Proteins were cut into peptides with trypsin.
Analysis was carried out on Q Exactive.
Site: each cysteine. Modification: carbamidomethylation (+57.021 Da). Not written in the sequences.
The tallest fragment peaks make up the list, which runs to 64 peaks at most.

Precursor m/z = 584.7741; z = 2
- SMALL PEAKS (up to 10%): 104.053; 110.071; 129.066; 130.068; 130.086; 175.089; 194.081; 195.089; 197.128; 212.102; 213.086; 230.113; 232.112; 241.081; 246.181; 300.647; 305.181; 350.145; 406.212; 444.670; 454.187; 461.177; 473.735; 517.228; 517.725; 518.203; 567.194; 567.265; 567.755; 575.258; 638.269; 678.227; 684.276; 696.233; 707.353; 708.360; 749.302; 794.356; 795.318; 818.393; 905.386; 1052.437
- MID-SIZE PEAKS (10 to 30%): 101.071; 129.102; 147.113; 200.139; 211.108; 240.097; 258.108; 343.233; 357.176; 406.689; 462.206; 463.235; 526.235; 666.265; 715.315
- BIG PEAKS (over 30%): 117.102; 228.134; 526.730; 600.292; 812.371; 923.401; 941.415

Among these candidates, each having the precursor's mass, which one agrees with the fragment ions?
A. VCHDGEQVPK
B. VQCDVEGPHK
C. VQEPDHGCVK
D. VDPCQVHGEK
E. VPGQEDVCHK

C: VQEPDHGCVK. Ion matches (b and y): 2 for A, 3 for B, 12 for C, 1 for D and 2 for E.

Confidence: high, 99%
Peaks accounted for:
- 101.071: immonium Q
- 110.071: immonium H
- 129.102: y1-H2O
- 130.086: y1-NH3
- 147.113: y1
- 195.089: internal-HG
- 200.139: a2
- 211.108: b2-NH3
- 213.086: internal-PD
- 228.134: b2
- 230.113: internal-QE-CO
- 240.097: internal-QE-H2O
- 246.181: y2
- 258.108: internal-QE
- 300.647: y5^2
- 350.145: internal-PDH
- 357.176: b3
- 406.212: y3
- 406.689: y7^2
- 454.187: internal-HGCV
- 462.206: y8-H2O^2
- 463.235: y4
- 526.235: y9-H2O^2
- 526.730: y9-NH3^2
- 567.194: internal-PDHGC
- 600.292: y5
- 666.265: internal-PDHGCV
- 715.315: y6
- 794.356: y7-H2O
- 812.371: y7
- 923.401: y8-H2O
- 941.415: y8
- 1052.437: y9-NH3